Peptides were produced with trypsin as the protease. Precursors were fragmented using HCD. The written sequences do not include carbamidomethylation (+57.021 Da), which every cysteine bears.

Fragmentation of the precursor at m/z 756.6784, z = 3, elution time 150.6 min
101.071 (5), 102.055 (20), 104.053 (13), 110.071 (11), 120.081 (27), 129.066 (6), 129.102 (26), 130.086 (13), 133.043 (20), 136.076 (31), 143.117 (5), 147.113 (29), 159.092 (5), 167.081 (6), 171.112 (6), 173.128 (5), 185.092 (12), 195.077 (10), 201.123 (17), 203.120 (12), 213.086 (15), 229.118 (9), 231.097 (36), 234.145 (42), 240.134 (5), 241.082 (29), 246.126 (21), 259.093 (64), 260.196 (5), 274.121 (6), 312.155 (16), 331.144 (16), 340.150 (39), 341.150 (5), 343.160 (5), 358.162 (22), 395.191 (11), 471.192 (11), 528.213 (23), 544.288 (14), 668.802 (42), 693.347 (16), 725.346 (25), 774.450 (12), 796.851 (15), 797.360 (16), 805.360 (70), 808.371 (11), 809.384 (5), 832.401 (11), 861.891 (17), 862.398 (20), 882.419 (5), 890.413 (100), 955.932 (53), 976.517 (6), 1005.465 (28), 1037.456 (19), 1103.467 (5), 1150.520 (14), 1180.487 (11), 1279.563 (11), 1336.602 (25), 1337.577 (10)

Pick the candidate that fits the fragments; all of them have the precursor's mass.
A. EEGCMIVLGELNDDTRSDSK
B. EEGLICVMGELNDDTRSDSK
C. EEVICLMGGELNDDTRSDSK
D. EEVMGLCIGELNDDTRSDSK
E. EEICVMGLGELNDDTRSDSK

Answer: D (EEVMGLCIGELNDDTRSDSK). Matching b and y ions: 12 for A, 11 for B, 13 for C, 17 for D and 12 for E.

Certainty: very high, 99%
Peak identities:
mz,ion
890.413,y16++
805.360,y14++
259.093,b2
955.932,y17++
234.145,y2
668.802,y12++
340.150,b3-H2O
231.097,a2
147.113,y1
241.082,b2-H2O
1005.465,y18++
129.102,y1-H2O
1336.602,y12
725.346,y13++
528.213,b5-H2O
358.162,b3
246.126,int. LC-CO
862.398,y15++ iso1
102.055,a1
133.043,imm. C(cam)
1037.456,y9
861.891,y15++
201.123,int. EV-CO
331.144,int. GLC
693.347,y6
796.851,y14-NH3++
1150.520,y10
104.053,imm. M
130.086,y1-NH3
1279.563,y11
808.371,y7
471.192,b4-H2O
229.118,int. EV
274.121,int. LC
171.112,int. GL
143.117,int. GL-CO
343.160,int. LND